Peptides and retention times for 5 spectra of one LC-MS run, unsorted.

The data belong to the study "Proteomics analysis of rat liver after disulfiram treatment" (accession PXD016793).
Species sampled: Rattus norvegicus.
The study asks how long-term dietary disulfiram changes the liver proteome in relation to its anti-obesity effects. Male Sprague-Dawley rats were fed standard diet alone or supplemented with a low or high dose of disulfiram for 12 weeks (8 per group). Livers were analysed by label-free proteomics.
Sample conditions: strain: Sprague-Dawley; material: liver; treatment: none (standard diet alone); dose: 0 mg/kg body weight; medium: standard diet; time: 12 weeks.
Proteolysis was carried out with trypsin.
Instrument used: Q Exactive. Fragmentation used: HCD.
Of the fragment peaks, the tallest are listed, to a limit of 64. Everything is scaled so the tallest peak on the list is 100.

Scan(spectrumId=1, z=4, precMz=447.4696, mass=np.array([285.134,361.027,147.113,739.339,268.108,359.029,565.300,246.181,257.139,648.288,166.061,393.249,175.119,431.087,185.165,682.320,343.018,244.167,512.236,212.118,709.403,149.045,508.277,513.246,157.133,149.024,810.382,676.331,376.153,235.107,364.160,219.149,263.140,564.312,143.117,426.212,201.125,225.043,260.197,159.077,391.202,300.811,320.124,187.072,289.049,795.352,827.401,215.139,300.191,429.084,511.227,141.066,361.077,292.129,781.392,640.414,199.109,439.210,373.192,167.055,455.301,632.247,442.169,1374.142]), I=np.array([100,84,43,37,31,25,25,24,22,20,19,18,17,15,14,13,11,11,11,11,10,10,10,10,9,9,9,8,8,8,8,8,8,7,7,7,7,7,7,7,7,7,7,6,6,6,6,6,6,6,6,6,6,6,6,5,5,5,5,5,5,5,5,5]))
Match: FHPEHFLDAQGN[Deamidated]FVK - 0.99
Marked peaks:
- y1, 147.113
- y2, 246.181
- a2, 257.139
- b2, 285.134
- int(GN[Deamidated]F), 320.124
- int(HPE), 364.160
- y3, 393.249
- y11 3+, 426.212
- y4, 508.277
- b4, 511.227
- b8 2+, 512.236
- int(HFLD), 513.246
- y5, 565.300
- b5, 648.288
- y6-NH3, 676.331
- int(PEHFLD), 739.339
- b6, 795.352
RT: 92.0 min

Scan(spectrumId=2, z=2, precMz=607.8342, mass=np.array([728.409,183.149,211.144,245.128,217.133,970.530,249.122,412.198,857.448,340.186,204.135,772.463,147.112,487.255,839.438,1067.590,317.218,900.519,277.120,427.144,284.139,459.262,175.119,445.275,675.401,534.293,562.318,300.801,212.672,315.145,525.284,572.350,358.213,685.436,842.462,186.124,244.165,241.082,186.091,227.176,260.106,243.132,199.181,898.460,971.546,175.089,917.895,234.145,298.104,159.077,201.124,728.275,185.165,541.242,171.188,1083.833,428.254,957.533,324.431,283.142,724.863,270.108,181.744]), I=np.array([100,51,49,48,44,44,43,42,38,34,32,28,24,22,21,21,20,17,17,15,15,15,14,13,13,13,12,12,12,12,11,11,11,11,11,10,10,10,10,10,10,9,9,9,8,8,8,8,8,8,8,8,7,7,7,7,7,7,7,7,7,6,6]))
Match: FPLEPWQIGK - 0.99
Marked peaks:
- y1, 147.112
- int(PL-CO), 183.149
- y2-H2O, 186.124
- y2, 204.135
- int(PL), 211.144
- a2, 217.133
- int(LE), 243.132
- b2, 245.128
- int(PW), 284.139
- int(WQ), 315.145
- y3, 317.218
- int(PLE), 340.186
- b3, 358.213
- int(PWQ), 412.198
- y4-NH3, 428.254
- y4, 445.275
- a4, 459.262
- b4, 487.255
- y9-H2O 2+, 525.284
- y9 2+, 534.293
- int(EPWQ), 541.242
- y6, 728.409
- y7-H2O, 839.438
- y7, 857.448
- b7, 898.460
- y8, 970.530
- y9, 1067.590
RT: 117.8 min

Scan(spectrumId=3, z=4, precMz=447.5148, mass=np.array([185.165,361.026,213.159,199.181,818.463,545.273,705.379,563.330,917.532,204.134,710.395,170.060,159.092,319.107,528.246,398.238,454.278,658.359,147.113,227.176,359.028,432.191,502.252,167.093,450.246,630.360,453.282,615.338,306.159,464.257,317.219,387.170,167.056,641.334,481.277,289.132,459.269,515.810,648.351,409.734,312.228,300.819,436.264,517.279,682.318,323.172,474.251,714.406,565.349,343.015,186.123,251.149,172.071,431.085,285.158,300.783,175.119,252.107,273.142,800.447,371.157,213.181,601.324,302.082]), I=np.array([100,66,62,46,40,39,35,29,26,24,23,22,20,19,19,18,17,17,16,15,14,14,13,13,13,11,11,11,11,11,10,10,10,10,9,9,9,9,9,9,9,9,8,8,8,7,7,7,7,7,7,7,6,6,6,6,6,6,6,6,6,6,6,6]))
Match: LLGNM[Oxidation]IVIVLGH[Carbamidomethyl]HLGK - 0.90
Marked peaks:
- y1, 147.113
- y2-H2O, 186.123
- a2, 199.181
- y2, 204.134
- b2, 227.176
- int(LGN), 285.158
- int(VIV), 312.228
- y3, 317.219
- int(GNM[Oxidation]), 319.107
- b4, 398.238
- y7 2+, 409.734
- int(LGNM[Oxidation]), 432.191
- y4-H2O, 436.264
- y4, 454.278
- y8 2+, 459.269
- b5-CH4SO, 481.277
- int(LGH[Carbamidomethyl]H), 502.252
- y9 2+, 515.810
- a5, 517.279
- b5-NH3, 528.246
- b5, 545.273
- y10 2+, 565.349
- a6, 630.360
- b6-NH3, 641.334
- y5, 648.351
- b6, 658.359
- y6, 705.379
- y7, 818.463
- y8, 917.532
RT: 115.4 min

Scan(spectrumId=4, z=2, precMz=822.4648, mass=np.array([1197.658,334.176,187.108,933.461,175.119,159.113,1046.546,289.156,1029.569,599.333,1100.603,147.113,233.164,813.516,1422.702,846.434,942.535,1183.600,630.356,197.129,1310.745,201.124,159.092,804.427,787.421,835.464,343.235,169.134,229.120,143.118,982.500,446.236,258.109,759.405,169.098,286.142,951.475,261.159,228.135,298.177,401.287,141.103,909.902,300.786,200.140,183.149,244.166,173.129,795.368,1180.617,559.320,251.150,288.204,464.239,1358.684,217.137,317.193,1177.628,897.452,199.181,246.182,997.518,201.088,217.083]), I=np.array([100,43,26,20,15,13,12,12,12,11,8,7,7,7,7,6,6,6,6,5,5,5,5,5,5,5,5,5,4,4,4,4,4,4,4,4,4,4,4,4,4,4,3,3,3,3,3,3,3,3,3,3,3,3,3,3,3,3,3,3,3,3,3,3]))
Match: SVFLPASEANNILLR - 0.90
Marked peaks:
- a2, 159.113
- b2-H2O, 169.098
- y1, 175.119
- b2, 187.108
- int(NI-CO), 200.140
- int(EA), 201.088
- int(SE), 217.083
- int(NI), 228.135
- int(FL-CO), 233.164
- int(FL), 261.159
- y2, 288.204
- b3, 334.176
- y3, 401.287
- y11 2+, 599.333
- y8, 942.535
- y9, 1029.569
- y10, 1100.603
- y11, 1197.658
- y12, 1310.745
RT: 128.3 min

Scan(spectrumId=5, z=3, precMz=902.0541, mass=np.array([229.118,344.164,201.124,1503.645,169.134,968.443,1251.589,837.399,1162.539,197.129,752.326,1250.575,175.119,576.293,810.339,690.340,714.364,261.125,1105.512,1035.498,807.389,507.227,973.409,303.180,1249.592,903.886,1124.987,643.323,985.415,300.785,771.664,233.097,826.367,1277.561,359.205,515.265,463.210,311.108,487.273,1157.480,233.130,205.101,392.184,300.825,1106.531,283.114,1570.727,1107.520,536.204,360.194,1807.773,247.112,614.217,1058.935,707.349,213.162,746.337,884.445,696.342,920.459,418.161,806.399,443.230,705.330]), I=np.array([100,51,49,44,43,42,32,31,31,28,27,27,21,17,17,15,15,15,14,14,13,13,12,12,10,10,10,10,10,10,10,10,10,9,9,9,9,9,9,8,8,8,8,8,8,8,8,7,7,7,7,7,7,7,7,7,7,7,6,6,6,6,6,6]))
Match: VEYPVM[Oxidation]YSTDPEN[Deamidated]GHMFNC[Carbamidomethyl]IQR - 0.98
Marked peaks:
- int(PV-CO), 169.134
- y1, 175.119
- int(PV), 197.129
- a2, 201.124
- b2, 229.118
- int(YP-CO), 233.130
- int(VM[Oxidation]), 247.112
- int(YP), 261.125
- int(M[Oxidation]Y-CO), 283.114
- y2, 303.180
- int(M[Oxidation]Y), 311.108
- int(PVM[Oxidation]), 344.164
- int(YPV), 360.194
- b3, 392.184
- int(YPVM[Oxidation]), 507.227
- y4, 576.293
- y5, 690.340
- y12 2+, 752.326
- y19 3+, 771.664
- y6, 837.399
- y15 2+, 903.886
- y7, 968.443
- b8, 985.415
- y17 2+, 1058.935
- y8, 1105.512
- y9, 1162.539
- y10, 1277.561
- y12, 1503.645
RT: 99.9 min